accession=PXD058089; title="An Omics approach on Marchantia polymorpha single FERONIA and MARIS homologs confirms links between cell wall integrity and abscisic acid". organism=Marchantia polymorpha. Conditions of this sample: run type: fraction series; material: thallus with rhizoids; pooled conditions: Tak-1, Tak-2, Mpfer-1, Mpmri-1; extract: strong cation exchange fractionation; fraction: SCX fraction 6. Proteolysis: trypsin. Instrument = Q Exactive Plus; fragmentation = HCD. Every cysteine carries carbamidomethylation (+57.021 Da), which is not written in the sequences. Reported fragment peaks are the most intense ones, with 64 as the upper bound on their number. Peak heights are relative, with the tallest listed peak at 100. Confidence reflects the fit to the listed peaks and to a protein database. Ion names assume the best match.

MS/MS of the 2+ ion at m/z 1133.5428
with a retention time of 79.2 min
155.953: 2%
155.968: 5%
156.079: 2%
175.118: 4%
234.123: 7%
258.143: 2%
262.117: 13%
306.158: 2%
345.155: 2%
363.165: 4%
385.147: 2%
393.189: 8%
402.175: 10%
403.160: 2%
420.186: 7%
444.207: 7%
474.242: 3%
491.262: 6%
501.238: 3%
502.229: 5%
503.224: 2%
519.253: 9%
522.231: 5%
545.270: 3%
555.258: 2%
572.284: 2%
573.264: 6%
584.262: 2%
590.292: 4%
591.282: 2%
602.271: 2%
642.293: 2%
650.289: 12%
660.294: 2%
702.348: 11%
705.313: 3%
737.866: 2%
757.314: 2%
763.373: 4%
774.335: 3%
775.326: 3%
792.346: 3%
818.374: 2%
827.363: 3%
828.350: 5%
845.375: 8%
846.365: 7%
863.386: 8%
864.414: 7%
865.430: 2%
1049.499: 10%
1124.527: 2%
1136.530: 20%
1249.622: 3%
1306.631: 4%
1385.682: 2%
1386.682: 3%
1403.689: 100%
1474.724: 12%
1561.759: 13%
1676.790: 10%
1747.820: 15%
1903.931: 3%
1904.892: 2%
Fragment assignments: y13 (1403.69), y10 (1136.53), y17 (1747.82), b2 (262.12), y15 (1561.76), y14 (1474.72), y5 (650.29), y13^2 (702.35), y16 (1676.79), y9 (1049.50), b4-18 (402.18), b5 (519.25), y3 (393.19), b9-18 (845.38), b9 (863.39), b4 (420.19), a2 (234.12), b9-17 (846.37), y7 (864.41), a5 (491.26), b6-17 (573.26), b5-17 (502.23), y4 (522.23), y1 (175.12), b3 (363.17), y12 (1306.63), y6 (763.37), b6 (590.29), b8 (792.35), b7 (705.31), b5-18 (501.24), y13-18 M+1 (1386.68), b8-18 (774.34), b8-17 (775.33), y11 (1249.62), internal TGV (258.14), b3-18 (345.16), b4-17 (403.16), y13-18 (1385.68), y14^2 (737.87), y2 (306.16), precursor-18^2 (1124.53), b6-18 (572.28)
Leading candidate: NFTGVADSAPGLSGQTIQESMR [99%]
Elemental formula: C94H152N28O35S
Calculated mass: 2265.0696 Da
Error: +0.7 ppm
Share of listed intensity explained: 87%
Bonds covered: 19 of 21
Organism: Marchantia polymorpha
Residues whose order the peaks leave open: N1-F2, G14-Q15